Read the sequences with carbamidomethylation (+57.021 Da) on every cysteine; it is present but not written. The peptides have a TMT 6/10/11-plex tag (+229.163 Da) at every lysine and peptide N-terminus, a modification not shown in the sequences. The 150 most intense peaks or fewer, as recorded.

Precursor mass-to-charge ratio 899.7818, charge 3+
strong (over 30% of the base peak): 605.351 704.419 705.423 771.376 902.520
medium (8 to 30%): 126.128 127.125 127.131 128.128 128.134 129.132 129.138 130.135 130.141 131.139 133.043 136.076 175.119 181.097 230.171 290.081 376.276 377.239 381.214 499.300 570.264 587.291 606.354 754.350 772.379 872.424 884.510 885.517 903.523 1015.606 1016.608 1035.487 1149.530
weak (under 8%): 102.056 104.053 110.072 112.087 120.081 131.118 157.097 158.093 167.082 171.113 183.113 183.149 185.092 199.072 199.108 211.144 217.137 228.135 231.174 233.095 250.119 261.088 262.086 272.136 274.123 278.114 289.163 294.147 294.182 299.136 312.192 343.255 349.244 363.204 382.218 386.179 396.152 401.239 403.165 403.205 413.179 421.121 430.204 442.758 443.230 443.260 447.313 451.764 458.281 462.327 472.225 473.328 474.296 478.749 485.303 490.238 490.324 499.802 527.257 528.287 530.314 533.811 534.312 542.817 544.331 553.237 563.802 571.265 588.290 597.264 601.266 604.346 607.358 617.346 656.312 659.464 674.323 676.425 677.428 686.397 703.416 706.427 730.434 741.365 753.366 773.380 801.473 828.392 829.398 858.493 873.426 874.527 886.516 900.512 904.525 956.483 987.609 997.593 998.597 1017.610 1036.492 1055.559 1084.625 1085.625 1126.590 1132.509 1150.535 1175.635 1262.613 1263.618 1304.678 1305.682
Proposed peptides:
- FIDVPTLCEMLNYTPSPSNNR, probability 0.99
Modifications: only the fixed ones | Chemical formula: C115[13C]4H186N29[15N]O37S2 | Theoretical neutral mass: 2696.3141 Da | Mass error: +3.5 ppm | Matched intensity: 84% | Cleavages seen: 20 of 20 | Protein match: Mannose-6-phosphate isomerase (Mpi, Q924M7) | Position in protein: 302-322 | Protein's organism: Mus musculus | Measured neutral mass: 2696.324 Da | Residues whose order the peaks leave open: none
Assigned peaks: 102.056 -> immonium E, 104.053 -> immonium M, 112.087 -> immonium R-17, 120.081 -> immonium F, 126.128 -> tag reporter, 127.125 -> tag reporter, 127.131 -> tag reporter, 128.128 -> tag reporter, 128.134 -> tag reporter, 129.132 -> tag reporter, 129.138 -> tag reporter, 130.135 -> tag reporter, 130.141 -> tag reporter, 131.139 -> tag reporter, 133.043 -> immonium C(cam), 136.076 -> immonium Y, 157.097 -> internal-PS-28, 158.093 -> y(1)-17, 167.082 -> internal-PS-18, 171.113 -> internal-PT-28, 175.119 -> y(1), 181.097 -> internal-PT-18, 185.092 -> internal-PS, 199.108 -> internal-PT, 228.135 -> internal-LN, 230.171 -> intact tag, 231.174 -> intact tag iso1, 233.095 -> internal-EM-28, 250.119 -> internal-NY-28, 261.088 -> internal-EM, 262.086 -> internal-CE-28, 272.136 -> y(2)-17, 274.123 -> internal-LC, 278.114 -> internal-NY, 289.163 -> y(2), 290.081 -> internal-CE, 294.147 -> y(5)(2+), 294.182 -> internal-PTL-18, 299.136 -> internal-PSN, 312.192 -> internal-PTL, 349.244 -> a(1), 377.239 -> b(1), 386.179 -> y(3)-17, 403.165 -> internal-LCE, 403.205 -> y(3), 413.179 -> internal-PSNN, 421.121 -> internal-CEM, 462.327 -> a(2), 472.225 -> y(4)-18, 490.238 -> y(4), 490.324 -> b(2), 570.264 -> y(5)-17, 571.265 -> y(5)-17 iso1, 587.291 -> y(5), 588.290 -> y(5) iso1, 597.264 -> internal-PSPSNN, 601.266 -> internal-PTLCE, 605.351 -> b(3), 606.354 -> b(3) iso1, 607.358 -> b(3) iso2, 656.312 -> y(6)-18, 674.323 -> y(6), 676.425 -> a(4), 677.428 -> a(4) iso1, 704.419 -> b(4), 705.423 -> b(4) iso1, 706.427 -> b(4) iso2, 753.366 -> y(7)-18, 754.350 -> y(7)-17, 771.376 -> y(7), 772.379 -> y(7) iso1, 773.380 -> y(7) iso2, 801.473 -> b(5), 872.424 -> y(8), 873.426 -> y(8) iso1, 874.527 -> a(6), 884.510 -> b(6)-18, 885.517 -> b(6)-18 iso1, 886.516 -> b(6)-18 iso2, 902.520 -> b(6), 903.523 -> b(6) iso1, 904.525 -> b(6) iso2, 987.609 -> a(7), 997.593 -> b(7)-18, 998.597 -> b(7)-18 iso1, 1015.606 -> b(7), 1016.608 -> b(7) iso1, 1017.610 -> b(7) iso2, 1035.487 -> y(9), 1036.492 -> y(9) iso1, 1132.509 -> y(10)-17, 1149.530 -> y(10), 1150.535 -> y(10) iso1, 1175.635 -> b(8), 1262.613 -> y(11), 1263.618 -> y(11) iso1, 1304.678 -> b(9), 1305.682 -> b(9) iso1

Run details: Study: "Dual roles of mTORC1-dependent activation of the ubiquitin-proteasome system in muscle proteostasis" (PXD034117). Species: Mus musculus. The sample: material: skeletal muscle. Peptides were generated by digestion with trypsin. Spectra were acquired on Q Exactive HF.